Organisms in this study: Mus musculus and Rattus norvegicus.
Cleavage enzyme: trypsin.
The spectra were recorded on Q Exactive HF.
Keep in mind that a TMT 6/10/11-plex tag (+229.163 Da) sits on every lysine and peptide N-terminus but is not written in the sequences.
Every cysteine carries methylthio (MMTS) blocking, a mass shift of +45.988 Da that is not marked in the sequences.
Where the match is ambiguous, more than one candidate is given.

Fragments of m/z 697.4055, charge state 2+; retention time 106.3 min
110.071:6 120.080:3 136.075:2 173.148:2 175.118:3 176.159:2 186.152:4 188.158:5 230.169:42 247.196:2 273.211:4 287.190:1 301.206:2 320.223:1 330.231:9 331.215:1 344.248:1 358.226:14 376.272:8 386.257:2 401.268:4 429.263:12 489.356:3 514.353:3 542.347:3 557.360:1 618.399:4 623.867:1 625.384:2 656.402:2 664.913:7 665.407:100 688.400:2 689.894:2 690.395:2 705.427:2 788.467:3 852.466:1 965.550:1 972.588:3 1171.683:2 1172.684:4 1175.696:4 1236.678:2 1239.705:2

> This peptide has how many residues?
8 residues.

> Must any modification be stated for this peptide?
Yes, list oxidation on M4.

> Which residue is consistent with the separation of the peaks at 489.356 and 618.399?
The gap is 129.043, which matches glutamate (E), residue mass 129.043.

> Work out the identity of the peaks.
y1 at 376.272 | y2 at 489.356 | y3 at 618.399 | y4 at 705.427 | y5 at 852.466 | y6 at 965.550 | b1 at 358.226 | b2 at 429.263 | b3 at 542.347 | y5-64 at 788.467 | y7-64 at 972.588 | b4-64 at 625.384 | a1 at 330.231 | a2 at 401.268 | a3 at 514.353 | parent-64^2 at 665.407 | parent-18^2 at 688.400 | whole tag at 230.169

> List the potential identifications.
QALM[Oxidation]SELK
Certainty: 0.99
Close rivals: nothing close

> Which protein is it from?
Platelet-derived growth factor receptor alpha (Pdgfra, P26618, Mus musculus), residues 639 to 646 (not unique: other genes encoding it, 5).

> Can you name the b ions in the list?
b1, b2 and b3.